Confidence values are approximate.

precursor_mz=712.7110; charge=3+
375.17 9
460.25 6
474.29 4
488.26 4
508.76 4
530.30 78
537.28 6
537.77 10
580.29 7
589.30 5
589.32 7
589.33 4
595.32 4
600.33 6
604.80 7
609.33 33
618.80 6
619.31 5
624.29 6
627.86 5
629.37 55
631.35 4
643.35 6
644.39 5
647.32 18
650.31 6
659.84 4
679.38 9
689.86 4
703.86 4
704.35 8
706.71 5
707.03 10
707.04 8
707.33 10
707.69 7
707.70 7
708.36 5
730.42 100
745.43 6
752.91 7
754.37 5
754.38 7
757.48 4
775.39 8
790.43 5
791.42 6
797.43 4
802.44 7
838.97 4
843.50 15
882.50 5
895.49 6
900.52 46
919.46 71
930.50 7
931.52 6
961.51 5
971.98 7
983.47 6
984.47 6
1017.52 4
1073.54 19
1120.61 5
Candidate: FEFRPLEPGYGLTVGNALR - 99%
Calculated mass: 2135.1164 Da; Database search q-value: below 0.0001; Neutral mass: 2135.111 Da
Labelled peaks:
508.76 → b8++
530.30 → y5
537.28 → b9++
580.29 → b4
600.33 → y12-H2O++
609.33 → y12++
618.80 → b10++
629.37 → y6
647.32 → b11++
703.86 → b12++
706.71 → p-H2O+++
707.04 → p-NH3+++
730.42 → y7
754.38 → b13++
790.43 → b6
843.50 → y8
882.50 → y9-H2O
900.52 → y9
919.46 → b7
930.50 → y17++
1073.54 → b9
1120.61 → y11

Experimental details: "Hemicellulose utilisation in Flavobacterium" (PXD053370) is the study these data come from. The biological material was derived from Flavobacterium sp. F52. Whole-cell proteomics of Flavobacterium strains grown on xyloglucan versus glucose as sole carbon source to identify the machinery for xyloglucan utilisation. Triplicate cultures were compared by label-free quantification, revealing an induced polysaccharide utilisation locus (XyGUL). Sample conditions: strain: DSM2064 (UW101); material: whole cells; medium: minimal A medium with glucose. Proteins were digested with trypsin. Acquisition instrument: Orbitrap Fusion.